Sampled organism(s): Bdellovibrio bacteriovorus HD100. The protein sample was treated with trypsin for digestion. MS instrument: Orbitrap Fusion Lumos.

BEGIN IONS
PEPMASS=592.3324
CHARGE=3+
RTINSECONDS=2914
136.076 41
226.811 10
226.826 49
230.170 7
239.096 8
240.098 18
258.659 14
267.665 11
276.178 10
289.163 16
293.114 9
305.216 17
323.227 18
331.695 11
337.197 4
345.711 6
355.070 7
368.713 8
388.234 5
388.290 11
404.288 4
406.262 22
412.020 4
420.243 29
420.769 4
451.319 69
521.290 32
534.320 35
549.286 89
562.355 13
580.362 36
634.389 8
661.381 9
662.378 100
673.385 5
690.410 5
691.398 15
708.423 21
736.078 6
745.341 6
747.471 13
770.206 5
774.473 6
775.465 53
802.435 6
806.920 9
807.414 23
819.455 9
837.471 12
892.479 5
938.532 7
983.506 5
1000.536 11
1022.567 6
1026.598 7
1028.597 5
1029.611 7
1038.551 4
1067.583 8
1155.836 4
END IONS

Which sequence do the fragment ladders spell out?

Since the precursor at m/z 592.3324 has charge 3+, its neutral mass is 1773.975 Da.

y series from the C-terminal end, starting value H2O + H+ (19.018):
y1 451.319: +432.301 = K(+304.21)
y2 580.362: +129.043 = E
y3 708.423: +128.061 = Q
y4 837.471: +129.048 = E
y5 1000.536: +163.065 = Y
MH+ - last y ion: 774.45 = a gap (residues unknown)

b ions: N-terminus first, starting mass one proton (1.007):
b1 406.262: +405.255 = T with the terminal +304.21
b2 534.320: +128.058 = Q
b3 662.378: +128.058 = Q
b4 775.465: +113.087 = L/I
b5 938.532: +163.067 = Y
b6 1067.583: +129.051 = E
Gap from the last b ion to MH+ - H2O: 689.39 = a gap (residues unknown)

matched_peptide = [TMTpro]-TQQLYEQEK[TMTpro]; calculated_mass = 1773.976 Da. The ladders do not distinguish L from I.

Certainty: 99%
Assigned peaks: b3+ at 662.378, y1+ at 451.319, b4+ at 775.465, Y immonium at 136.076, y2+ at 580.362, b2+ at 534.320, b1+ at 406.262, y3+ at 708.423, tag ion at 305.216, y3-NH3+ at 691.398, y2-H2O+ at 562.355, a4+ at 747.471, y4+ at 837.471, y5+ at 1000.536, int YE at 293.114, y4-H2O+ at 819.455, a3+ at 634.389, b6+ at 1067.583, b5+ at 938.532, y3-H2O++ at 345.711, y3-H2O+ at 690.410, y5-NH3+ at 983.506